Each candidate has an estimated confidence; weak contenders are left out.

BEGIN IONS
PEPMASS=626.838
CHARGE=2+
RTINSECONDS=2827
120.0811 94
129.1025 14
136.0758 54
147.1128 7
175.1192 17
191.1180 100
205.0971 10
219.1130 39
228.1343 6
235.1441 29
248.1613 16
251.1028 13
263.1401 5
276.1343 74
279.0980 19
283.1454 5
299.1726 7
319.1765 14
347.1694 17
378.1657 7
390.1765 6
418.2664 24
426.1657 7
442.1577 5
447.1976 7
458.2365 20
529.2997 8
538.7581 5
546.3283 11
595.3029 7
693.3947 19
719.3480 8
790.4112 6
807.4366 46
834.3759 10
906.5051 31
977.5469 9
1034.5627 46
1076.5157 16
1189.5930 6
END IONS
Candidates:
1) AFGAVNFQGITK - 0.99
Mods: none
Matched intensity: 72%
Protein's organism: Frankia alni
Fragment assignments: imm. F at 120.0811, y1-H2O at 129.1025, y1 at 147.1128, a2 at 191.1180, int FG at 205.0971, b2 at 219.1130, int GAV at 228.1343, y2 at 248.1613, b3 at 276.1343, int QGI at 299.1726, a4 at 319.1765, b4 at 347.1694, int NFQ at 390.1765, y4 at 418.2664, int NFQG at 447.1976, y5-NH3 at 529.2997, y5 at 546.3283, y6 at 693.3947, y7-NH3 at 790.4112, y7 at 807.4366, y8 at 906.5051, y9 at 977.5469, y10 at 1034.5627
Likely co-fragmented peptide: VYDYFLGGKDNFPADR (3+), giving y1 at 175.1192, b2 at 263.1401, b3 at 378.1657, y4 at 458.2365, y6 at 719.3480, y7 at 834.3759, y10 at 1076.5157, y11 at 1189.5930

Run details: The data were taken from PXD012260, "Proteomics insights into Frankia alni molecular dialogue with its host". Biological source: Frankia alni ACN14a. The sample: strain: ACN14a. Protease used: trypsin. Run on Q Exactive.